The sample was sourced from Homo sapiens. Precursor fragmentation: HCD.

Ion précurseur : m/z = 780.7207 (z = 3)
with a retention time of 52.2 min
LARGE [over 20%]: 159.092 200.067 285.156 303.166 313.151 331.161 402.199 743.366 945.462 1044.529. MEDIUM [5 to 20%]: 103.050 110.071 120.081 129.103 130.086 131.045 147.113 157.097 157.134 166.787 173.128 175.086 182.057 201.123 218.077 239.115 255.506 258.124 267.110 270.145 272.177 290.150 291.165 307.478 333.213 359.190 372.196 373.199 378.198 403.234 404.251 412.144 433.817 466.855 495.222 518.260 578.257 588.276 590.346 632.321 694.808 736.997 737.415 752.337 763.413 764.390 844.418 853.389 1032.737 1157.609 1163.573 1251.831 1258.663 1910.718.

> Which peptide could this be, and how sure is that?
[Carbamyl]-SSLAWLDEHTLVTTSHDASVK
Certainty: almost certain

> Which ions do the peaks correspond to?
b3 at 331.161; b2-H2O at 200.067; b4 at 402.199; b3-H2O at 313.151; y9 at 945.462; y10 at 1044.529; a3 at 303.166; imm W at 159.092; y7 at 743.366; y4 at 404.251; y11 at 1157.609; y1-NH3 at 130.086; int AW at 258.124; y12 at 1258.663; imm H at 110.071; y1-H2O at 129.103; y1 at 147.113; int SL-CO at 173.128; b2 at 218.077; y8 at 844.418; y3 at 333.213; int HT at 239.115; a1 at 103.050; int SL at 201.123; int EH at 267.110; b5 at 588.276; b1 at 131.045; int LDEH at 495.222

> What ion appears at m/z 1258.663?
Identity of m/z 1258.663: y12 - the last 12 residues (TLVTTSHDASVK), charge 1+.

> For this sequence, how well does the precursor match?
The calculated m/z equals 780.7204; accordingly, the error equals +0.4 ppm.

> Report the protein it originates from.
WD repeat-containing protein 1 (WDR1, O75083), residues 580 to 600.

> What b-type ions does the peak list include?
b1, b2, b3, b4 and b5.